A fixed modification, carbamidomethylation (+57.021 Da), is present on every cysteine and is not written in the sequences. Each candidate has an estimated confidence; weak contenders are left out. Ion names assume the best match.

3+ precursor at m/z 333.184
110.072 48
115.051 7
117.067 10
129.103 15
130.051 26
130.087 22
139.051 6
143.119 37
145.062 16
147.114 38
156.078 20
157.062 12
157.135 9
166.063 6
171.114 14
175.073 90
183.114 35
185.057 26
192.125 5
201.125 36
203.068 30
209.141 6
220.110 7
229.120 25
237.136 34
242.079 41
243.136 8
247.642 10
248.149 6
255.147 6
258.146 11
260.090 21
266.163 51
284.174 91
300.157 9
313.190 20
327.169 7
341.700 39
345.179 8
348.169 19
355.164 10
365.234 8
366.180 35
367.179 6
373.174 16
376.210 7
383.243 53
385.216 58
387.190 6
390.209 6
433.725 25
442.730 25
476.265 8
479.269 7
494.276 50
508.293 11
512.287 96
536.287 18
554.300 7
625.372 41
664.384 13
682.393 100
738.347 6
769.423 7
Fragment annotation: 147.114 -> y(1) | 284.174 -> y(2) | 383.243 -> y(3) | 192.125 -> y(3)^2+ | 512.287 -> y(4) | 625.372 -> y(5) | 313.190 -> y(5)^2+ | 682.393 -> y(6) | 341.700 -> y(6)^2+ | 769.423 -> y(7) | 385.216 -> y(7)^2+ | 442.730 -> y(8)^2+ | 229.120 -> b(2) | 373.174 -> b(4) | 129.103 -> y(1)-H2O | 130.087 -> y(1)-NH3 | 266.163 -> y(2)-H2O | 365.234 -> y(3)-H2O | 494.276 -> y(4)-H2O | 247.642 -> y(4)-H2O^2+ | 664.384 -> y(6)-H2O | 376.210 -> y(7)-H2O^2+ | 433.725 -> y(8)-H2O^2+ | 355.164 -> b(4)-H2O | 201.125 -> a(2) | 345.179 -> a(4) | 117.067 -> int SG-CO | 143.119 -> int GL-CO | 145.062 -> int SG | 171.114 -> int GL | 175.073 -> int DS-CO | 185.057 -> int DS-H2O | 203.068 -> int DS | 209.141 -> int VH-CO | 237.136 -> int VH | 242.079 -> int DSG-H2O | 243.136 -> int LE | 258.146 -> int SGL | 260.090 -> int DSG | 300.157 -> int GLE | 348.169 -> int EVH-H2O | 366.180 -> int EVH | 387.190 -> int SGLE | 110.072 -> imm(H)
Proposed sequence: LDSGLEVHK (high)
Modified residues: none; Backbone bonds with an ion: 8 of 8; Protein's organism: Homo sapiens; Observed mass: 996.530 Da; Residues the ladder does not order: none

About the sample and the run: In terms of species, the sample is from Homo sapiens. Ion dissociation was performed by HCD.